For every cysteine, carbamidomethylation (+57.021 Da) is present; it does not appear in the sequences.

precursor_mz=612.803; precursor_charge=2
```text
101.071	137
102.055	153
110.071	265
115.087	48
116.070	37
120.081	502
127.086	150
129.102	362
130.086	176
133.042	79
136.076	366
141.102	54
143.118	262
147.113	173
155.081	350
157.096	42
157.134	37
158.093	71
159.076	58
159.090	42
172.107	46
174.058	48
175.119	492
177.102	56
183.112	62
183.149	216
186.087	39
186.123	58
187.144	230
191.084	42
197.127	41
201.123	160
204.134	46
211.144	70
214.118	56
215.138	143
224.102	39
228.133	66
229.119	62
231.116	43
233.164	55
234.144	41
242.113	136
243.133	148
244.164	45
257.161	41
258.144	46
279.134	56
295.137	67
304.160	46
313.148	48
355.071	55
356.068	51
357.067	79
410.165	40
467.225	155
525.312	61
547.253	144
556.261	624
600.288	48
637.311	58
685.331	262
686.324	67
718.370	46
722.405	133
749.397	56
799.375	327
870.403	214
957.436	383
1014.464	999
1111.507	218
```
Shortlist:
1. LPGSANAFYER, confident, 99%
Modifications: none
Chemical formula: C55H81N15O17
Explained intensity: 60%
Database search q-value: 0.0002
Stretches of unproven order: A7-F8
Assigned peaks:
| m/z | ion |
|---|---|
| 175.119 | y1 |
| 304.160 | y2 |
| 467.225 | y3 |
| 685.331 | y5 |
| 799.375 | y6 |
| 870.403 | y7 |
| 957.436 | y8 |
| 1014.464 | y9 |
| 1111.507 | y10 |
| 556.261 | y10++ |
| 211.144 | b2 |
| 158.093 | y1-NH3 |
| 547.253 | y10-H2O++ |
| 183.149 | a2 |
| 127.086 | internal PG-CO |
| 155.081 | internal PG |
| 159.076 | internal SA |
| 186.087 | internal AN |
| 224.102 | internal PGS-H2O |
| 242.113 | internal PGS |
| 313.148 | internal PGSA |
| 102.055 | imm E |
| 120.081 | imm F |
| 136.076 | imm Y |

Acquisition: Protease used: trypsin. These are HCD spectra acquired on Q Exactive.